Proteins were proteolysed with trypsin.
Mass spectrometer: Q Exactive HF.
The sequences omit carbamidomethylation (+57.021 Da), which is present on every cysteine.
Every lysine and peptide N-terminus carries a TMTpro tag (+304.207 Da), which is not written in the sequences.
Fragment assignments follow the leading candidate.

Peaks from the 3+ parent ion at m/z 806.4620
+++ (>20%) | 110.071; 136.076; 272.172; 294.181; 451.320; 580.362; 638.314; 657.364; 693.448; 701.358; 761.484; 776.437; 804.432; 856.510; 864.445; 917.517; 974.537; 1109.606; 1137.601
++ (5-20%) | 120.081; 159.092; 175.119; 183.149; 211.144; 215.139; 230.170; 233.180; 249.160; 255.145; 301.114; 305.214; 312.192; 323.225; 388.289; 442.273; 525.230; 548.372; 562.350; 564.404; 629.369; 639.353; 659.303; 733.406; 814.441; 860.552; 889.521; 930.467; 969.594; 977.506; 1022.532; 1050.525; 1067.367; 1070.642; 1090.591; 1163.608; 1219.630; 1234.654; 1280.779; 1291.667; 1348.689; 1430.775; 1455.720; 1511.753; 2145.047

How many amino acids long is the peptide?
Number of residues: 15.

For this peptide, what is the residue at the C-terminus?
Lysine, i.e. K.

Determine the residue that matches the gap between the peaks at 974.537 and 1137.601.
The match is tyrosine (Y): gap 163.064, residue mass 163.063.

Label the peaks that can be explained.
m/z 110.07: imm. H
m/z 120.08: imm. F
m/z 136.08: imm. Y
m/z 183.15: internal PI-CO
m/z 211.14: internal PI
m/z 215.14: internal IT
m/z 294.18: internal PIT-H2O
m/z 305.21: tag ion
m/z 312.19: internal PIT
m/z 442.27: b1
m/z 451.32: y1
m/z 562.35: y2-H2O
m/z 580.36: y2
m/z 629.37: a3
m/z 639.35: b3-H2O
m/z 657.36: b3
m/z 693.45: y3
m/z 776.44: a4
m/z 804.43: b4
m/z 856.51: y4
m/z 889.52: a5
m/z 917.52: b5
m/z 969.59: y5
m/z 974.54: b6
m/z 1070.64: y6
m/z 1109.61: a7
m/z 1137.60: b7
m/z 1234.65: b8
m/z 1280.78: y8
m/z 1430.78: b10-H2O

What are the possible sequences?
HSQFIGYPITLYLEK, 99%